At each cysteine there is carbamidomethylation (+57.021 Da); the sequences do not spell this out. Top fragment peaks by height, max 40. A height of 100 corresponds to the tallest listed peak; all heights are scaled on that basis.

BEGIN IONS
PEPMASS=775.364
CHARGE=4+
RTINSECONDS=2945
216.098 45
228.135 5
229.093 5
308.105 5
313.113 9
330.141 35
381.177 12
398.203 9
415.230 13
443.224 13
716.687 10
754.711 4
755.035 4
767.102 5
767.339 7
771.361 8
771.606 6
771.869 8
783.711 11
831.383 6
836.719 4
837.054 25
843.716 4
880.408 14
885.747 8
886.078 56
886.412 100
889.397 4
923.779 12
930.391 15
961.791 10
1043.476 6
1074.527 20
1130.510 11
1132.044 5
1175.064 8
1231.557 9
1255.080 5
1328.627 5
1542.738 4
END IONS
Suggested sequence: TNNIFCSNPNHRTPTLTSIYCRGCSK
Reliability: 0.99
PTMs: only the fixed ones
Bonds covered: 12 of 25
From protein: Protein PML (PML, P29590)
Organism: Homo sapiens
Peak labels: 886.412 y22^3+i | 886.078 y22^3 | 216.098 b2 | 330.141 b3 | 837.054 y21^3 | 1074.527 y18^2 | 930.391 y7 | 443.224 b4 | 415.230 a4 | 923.779 y23^3 | 1130.510 y9 | 783.711 y20^3 | 716.687 y18^3 | 961.791 y24^3 | 313.113 b3-NH3 | 1231.557 y10 | 771.869 y13^2 | 1175.064 y20^2 | 1043.476 y8 | 831.383 b21^3 | 1255.080 y21^2 | 308.105 int. FC | 229.093 int. NN | 228.135 int. NI | 1542.738 y13

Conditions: The sample was taken from Homo sapiens. Experimental condition: strain: U2OS; treatment: untreated; time: 0 h; extract: His10-SUMO-2 conjugate purification (denaturing). Digested with trypsin. The fragments were produced by HCD.